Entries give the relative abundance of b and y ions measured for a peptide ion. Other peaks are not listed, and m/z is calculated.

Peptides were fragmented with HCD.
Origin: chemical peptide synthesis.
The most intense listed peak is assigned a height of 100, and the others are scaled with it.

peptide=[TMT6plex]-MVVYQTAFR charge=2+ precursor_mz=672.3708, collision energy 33
175.119 <84> [y1]; 322.187 <10> [y2]; 361.211 <100> [b1]; 393.224 <10> [y3]; 460.279 <74> [b2]; 494.272 <14> [y4]
559.348 <89> [b3]; 622.331 <13> [y5]; 722.411 <53> [b4]; 785.394 <39> [y6]; 850.469 <32> [b5]; 884.462 <50> [y7]
951.517 <27> [b6]; 983.531 <61> [y8]; 1022.554 <27> [b7]; 1169.623 <11> [b8]

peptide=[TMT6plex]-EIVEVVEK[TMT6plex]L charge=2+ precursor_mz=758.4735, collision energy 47
359.213 <100> [b1]; 472.297 <42> [b2]; 473.295 <8> [y6 2+]; 489.360 <12> [y2]; 571.365 <21> [b3]; 618.402 <7> [y3]
700.408 <36> [b4]; 717.471 <5> [y4]; 799.476 <11> [b5]; 816.539 <2> [y5]; 898.545 <2> [b6]; 945.582 <1> [y6]
1027.587 <2> [b7]; 1044.650 <1> [y7]

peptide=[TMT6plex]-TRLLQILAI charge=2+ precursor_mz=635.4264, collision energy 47
132.102 <17> [y1]; 203.139 <13> [y2]; 331.218 <4> [b1]; 357.247 <15> [b4 2+]; 421.276 <100> [b5 2+]; 477.819 <20> [b6 2+]
487.319 <9> [b2]; 534.361 <7> [b7 2+]; 600.403 <4> [b3]; 713.487 <16> [b4]; 841.546 <34> [b5]; 954.630 <6> [b6]
1067.714 <1> [b7]

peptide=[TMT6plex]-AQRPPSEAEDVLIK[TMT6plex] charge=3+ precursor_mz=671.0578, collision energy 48
293.187 <5> [b3 2+]; 301.207 <58> [b1]; 341.714 <2> [b4 2+]; 376.276 <97> [y1]; 390.240 <2> [b5 2+]; 429.266 <38> [b2]
433.756 <3> [b6 2+]; 489.360 <46> [y2]; 498.277 <14> [b7 2+]; 533.796 <5> [b8 2+]; 585.367 <13> [b3]; 598.317 <15> [b9 2+]
602.444 <21> [y3]; 655.831 <100> [b10 2+]; 701.512 <8> [y4]; 705.365 <6> [b11 2+]; 713.903 <1> [y11 2+]; 816.539 <3> [y5]
945.582 <1> [y6]; 995.547 <4> [b7]; 1195.627 <4> [b9]; 1310.654 <26> [b10]; 1409.722 <2> [b11]

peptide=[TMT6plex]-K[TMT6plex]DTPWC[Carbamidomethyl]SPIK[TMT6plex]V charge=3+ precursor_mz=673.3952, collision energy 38
118.086 <3> [y1]; 294.218 <4> [b1 2+]; 343.244 <7> [y4 2+]; 351.731 <100> [b2 2+]; 402.255 <28> [b3 2+]; 450.781 <6> [b4 2+]
475.344 <32> [y2]; 543.821 <19> [b5 2+]; 587.428 <8> [b1]; 588.428 <16> [y3]; 623.836 <22> [b6 2+]; 667.352 <15> [b7 2+]
685.481 <50> [y4]; 702.455 <19> [b2]; 772.513 <28> [y5]; 803.503 <9> [b3]; 932.544 <34> [y6]; 1086.635 <5> [b5]
1118.623 <5> [y7]; 1215.676 <7> [y8]; 1246.665 <2> [b6]; 1316.723 <5> [y9]; 1333.698 <3> [b7]

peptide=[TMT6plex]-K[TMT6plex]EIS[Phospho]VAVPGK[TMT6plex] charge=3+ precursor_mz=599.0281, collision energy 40
265.679 <18> [y3 2+]; 294.218 <2> [b1 2+]; 358.739 <27> [b2 2+]; 376.276 <17> [y1]; 415.281 <10> [b3 2+]; 433.297 <18> [y2]
530.350 <100> [y3]; 583.833 <3> [b6 2+]; 587.428 <2> [b1]; 629.418 <10> [y4]; 700.456 <5> [y5]; 716.471 <3> [b2]
799.524 <2> [y6]; 829.555 <1> [b3]

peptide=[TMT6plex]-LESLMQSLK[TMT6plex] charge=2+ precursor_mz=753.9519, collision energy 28
343.254 <79> [b1]; 376.276 <100> [y1]; 472.297 <87> [b2]; 489.360 <28> [y2]; 559.329 <37> [b3]; 576.392 <52> [y3]
672.413 <58> [b4]; 704.450 <44> [y4]; 803.453 <46> [b5]; 835.491 <54> [y5]; 931.512 <29> [b6]; 948.575 <17> [y6]
1018.544 <21> [b7]; 1035.607 <41> [y7]; 1131.628 <23> [b8]; 1164.650 <29> [y8]

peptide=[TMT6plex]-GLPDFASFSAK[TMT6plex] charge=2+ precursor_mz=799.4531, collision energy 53
287.192 <100> [b1]; 376.276 <11> [y1]; 400.276 <22> [b2]; 447.313 <5> [y2]; 534.345 <4> [y3]; 612.355 <17> [b4]
759.424 <2> [b5]; 768.445 <1> [y5]

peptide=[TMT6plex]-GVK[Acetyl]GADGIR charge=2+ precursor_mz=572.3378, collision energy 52
175.119 <67> [y1]; 287.192 <28> [b1]; 288.203 <5> [y2]; 307.197 <4> [b4 2+]; 345.224 <100> [y3]; 386.260 <22> [b2]
460.251 <2> [y4]; 531.289 <1> [y5]; 556.366 <17> [b3]; 588.310 <5> [y6]; 613.387 <22> [b4]; 684.424 <6> [b5]
758.416 <4> [y7]; 799.451 <17> [b6]; 856.473 <9> [b7]; 857.484 <4> [y8]

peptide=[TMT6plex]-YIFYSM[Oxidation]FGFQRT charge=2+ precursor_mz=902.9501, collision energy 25
393.234 <100> [b1]; 506.318 <80> [b2]; 653.386 <40> [b3]; 816.449 <40> [b4]; 843.421 <40> [b11 2+]; 1299.583 <20> [y10]

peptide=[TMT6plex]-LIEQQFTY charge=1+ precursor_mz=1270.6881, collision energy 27
343.254 <23> [b1]; 456.338 <38> [b2]; 585.381 <54> [b3]; 686.314 <1> [y5]; 713.440 <57> [b4]; 841.498 <100> [b5]
928.441 <3> [y7]; 988.567 <96> [b6]; 1089.614 <75> [b7]